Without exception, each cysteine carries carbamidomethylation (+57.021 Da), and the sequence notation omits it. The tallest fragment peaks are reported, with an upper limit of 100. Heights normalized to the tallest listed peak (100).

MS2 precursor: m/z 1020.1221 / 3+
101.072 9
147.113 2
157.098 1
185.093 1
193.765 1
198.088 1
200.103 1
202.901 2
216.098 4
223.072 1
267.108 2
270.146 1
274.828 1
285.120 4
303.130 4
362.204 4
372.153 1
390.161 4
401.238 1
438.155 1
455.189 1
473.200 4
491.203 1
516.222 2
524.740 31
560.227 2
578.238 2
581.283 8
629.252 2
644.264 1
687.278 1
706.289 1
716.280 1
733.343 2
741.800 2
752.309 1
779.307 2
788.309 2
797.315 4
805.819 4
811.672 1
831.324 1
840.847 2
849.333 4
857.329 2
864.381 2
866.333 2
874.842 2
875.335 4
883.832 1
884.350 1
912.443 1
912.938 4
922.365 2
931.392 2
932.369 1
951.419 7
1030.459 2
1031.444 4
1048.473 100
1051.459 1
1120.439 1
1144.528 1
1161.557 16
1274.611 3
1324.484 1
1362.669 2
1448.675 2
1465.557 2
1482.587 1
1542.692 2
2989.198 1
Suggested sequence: SSQSTSSSSQENNSAQSSLLPSMNEQSQK (confidence 0.90)
Modifications: none | Monoisotopic mass: 3057.3429 Da | Mass error: +0.5 ppm | Share of listed intensity explained: 75% | Source protein: Transcription termination factor 3, mitochondrial (MTERF3, Q96E29) | Residues: 69-97 | Observed mass: 3057.344 Da | Stretches of unproven order: S1-Q3, T5-S6, S9-A15, Q16-L19, N24-Q26, S27-Q28
Fragment ions: 101.072 is imm Q, 147.113 is y(1), 157.098 is internal PS-CO, 185.093 is internal PS, 198.088 is internal SQ-H2O, 200.103 is internal AQ, 216.098 is internal SQ, 285.120 is b(3)-H2O, 303.130 is b(3), 362.204 is y(3), 372.153 is b(4)-H2O, 390.161 is b(4), 401.238 is internal SSLL, 473.200 is b(5)-H2O, 516.222 is y(9)-NH3(2+), 524.740 is y(9)(2+), 560.227 is b(6)-H2O, 578.238 is b(6), 581.283 is y(10)(2+), 687.278 is internal PSMNEQ, 733.343 is y(6), 752.309 is b(8), 864.381 is y(7), 951.419 is y(8), 1030.459 is y(9)-H2O, 1031.444 is y(9)-NH3, 1048.473 is y(9), 1144.528 is y(10)-NH3, 1161.557 is y(10), 1465.557 is b(15)-NH3, 1482.587 is b(15)

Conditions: The sample material stems from Homo sapiens. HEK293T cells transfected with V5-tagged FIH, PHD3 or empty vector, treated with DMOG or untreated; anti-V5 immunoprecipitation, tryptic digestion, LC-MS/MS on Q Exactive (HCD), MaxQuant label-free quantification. Sample details: strain: HEK293T; medium: DMEM with 10% fetal calf serum and 2 mM glutamine; method: Q Exactive, HCD, label-free. Precursors were fragmented using HCD.